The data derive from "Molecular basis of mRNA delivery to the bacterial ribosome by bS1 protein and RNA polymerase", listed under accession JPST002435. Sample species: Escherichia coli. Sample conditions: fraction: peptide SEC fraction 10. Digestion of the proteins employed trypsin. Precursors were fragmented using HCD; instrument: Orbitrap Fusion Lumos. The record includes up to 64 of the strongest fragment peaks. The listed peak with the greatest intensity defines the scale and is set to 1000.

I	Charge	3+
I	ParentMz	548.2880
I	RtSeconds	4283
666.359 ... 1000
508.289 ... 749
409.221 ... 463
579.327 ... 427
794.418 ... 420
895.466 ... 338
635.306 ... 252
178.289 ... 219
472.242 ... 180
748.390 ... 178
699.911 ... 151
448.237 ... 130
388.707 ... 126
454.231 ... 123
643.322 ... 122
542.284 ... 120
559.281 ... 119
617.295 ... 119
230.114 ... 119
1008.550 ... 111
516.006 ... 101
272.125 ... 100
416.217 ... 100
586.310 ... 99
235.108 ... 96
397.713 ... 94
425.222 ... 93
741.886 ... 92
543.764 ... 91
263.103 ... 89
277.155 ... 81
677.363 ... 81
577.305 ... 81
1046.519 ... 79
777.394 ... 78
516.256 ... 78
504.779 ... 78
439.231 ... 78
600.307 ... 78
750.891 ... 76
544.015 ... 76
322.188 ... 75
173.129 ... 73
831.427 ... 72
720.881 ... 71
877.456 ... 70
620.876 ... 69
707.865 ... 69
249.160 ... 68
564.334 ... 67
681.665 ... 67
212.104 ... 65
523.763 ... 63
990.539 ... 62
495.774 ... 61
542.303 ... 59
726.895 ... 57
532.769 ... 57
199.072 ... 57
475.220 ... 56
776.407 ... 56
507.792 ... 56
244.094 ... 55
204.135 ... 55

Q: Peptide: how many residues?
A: 15 residues.

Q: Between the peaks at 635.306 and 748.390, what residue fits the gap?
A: Delta = 113.084; match: leucine or isoleucine (L/I) (residue mass 113.084).

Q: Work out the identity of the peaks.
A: y2 +FR (322.188); y3 +S (409.221); y4 +V (508.289); y5 +A (579.327); y6 +S (666.359); y7 +Q (794.418); y7++ (397.713); y8 +T (895.466); y8++ (448.237); y9 +L (1008.550); y9++ (504.779); y10++ +Y (586.310); y13++ +ESL (750.891); b3 +AAE (272.125); b5 +SL (472.242); b6 +Y (635.306); b7 +L (748.390); y7-H2O (776.407); y7-NH3 (777.394); y7-H2O++ (388.707); y8-H2O (877.456); y8-H2O++ (439.231); y9-H2O (990.539); y9-H2O++ (495.774); y10-H2O++ (577.305); y12-H2O++ (677.363); y13-H2O++ (741.886); b5-H2O (454.231); b6-H2O (617.295); b8-H2O (831.427); b10-H2O (1046.519); parent-H2O+++ (542.284); int TQ-H2O (212.104); int TQ (230.114); int SF (235.108); int LY-CO (249.160); int LY (277.155)

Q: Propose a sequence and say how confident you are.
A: AAESLYLTQSAVSFR, 99%

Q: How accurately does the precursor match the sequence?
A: The calculated m/z comes out at 548.2860, for an error of +3.6 ppm.